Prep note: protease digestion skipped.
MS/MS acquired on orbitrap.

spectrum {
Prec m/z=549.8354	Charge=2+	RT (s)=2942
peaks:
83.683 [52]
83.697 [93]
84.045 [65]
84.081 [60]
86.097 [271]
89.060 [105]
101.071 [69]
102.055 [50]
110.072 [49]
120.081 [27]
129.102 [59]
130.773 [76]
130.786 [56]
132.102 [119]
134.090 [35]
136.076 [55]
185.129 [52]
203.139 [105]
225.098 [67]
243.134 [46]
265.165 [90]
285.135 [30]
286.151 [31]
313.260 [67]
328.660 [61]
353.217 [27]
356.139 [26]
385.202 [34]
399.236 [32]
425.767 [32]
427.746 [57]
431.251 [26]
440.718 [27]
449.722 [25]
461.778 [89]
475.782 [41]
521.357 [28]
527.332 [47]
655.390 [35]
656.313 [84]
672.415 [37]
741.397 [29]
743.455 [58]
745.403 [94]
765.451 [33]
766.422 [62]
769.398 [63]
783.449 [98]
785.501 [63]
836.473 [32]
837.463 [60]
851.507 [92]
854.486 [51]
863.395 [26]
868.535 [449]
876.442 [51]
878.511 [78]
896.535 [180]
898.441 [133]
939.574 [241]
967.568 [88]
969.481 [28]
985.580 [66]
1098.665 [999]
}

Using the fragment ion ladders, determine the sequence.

At charge 2+, a precursor m/z of 549.8354 gives a neutral mass of 1097.656 Da.

b series from the N-terminal end, starting value H+ (1.007):
b2 286.151: +285.144 = a gap, perhaps E + R, or V + W
b3 399.236: +113.085 = L/I
b4 527.332: +128.096 = K
b5 655.390: +128.058 = Q
b6 783.449: +128.059 = Q
b7 896.535: +113.086 = L/I
b8 967.568: +71.033 = A
(MH+ - H2O) less the final b ion: 113.08 = L/I

These singly charged ions give only part of the sequence: [285.144 Da]LKQQLAL. Leu and Ile weigh the same, so both are written L.

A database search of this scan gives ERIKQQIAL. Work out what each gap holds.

ER weighs 285.144, for the gap of 285.144.
Peptide mass: 1097.656 Da (calculated).

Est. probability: 0.99
Fragment assignments: 1098.67 = precursor, 868.54 = a7, 86.10 = imm(L/I), 939.57 = a8, 896.54 = b7, 132.10 = y1, 203.14 = y2, 783.45 = b6, 967.57 = b8, 101.07 = imm(Q), 84.05 = imm(E-H2O), 766.42 = b6-NH3, 84.08 = imm(K-NH3), 185.13 = y2-H2O, 102.06 = a1, 527.33 = b4, 655.39 = b5, 399.24 = b3, 286.15 = b2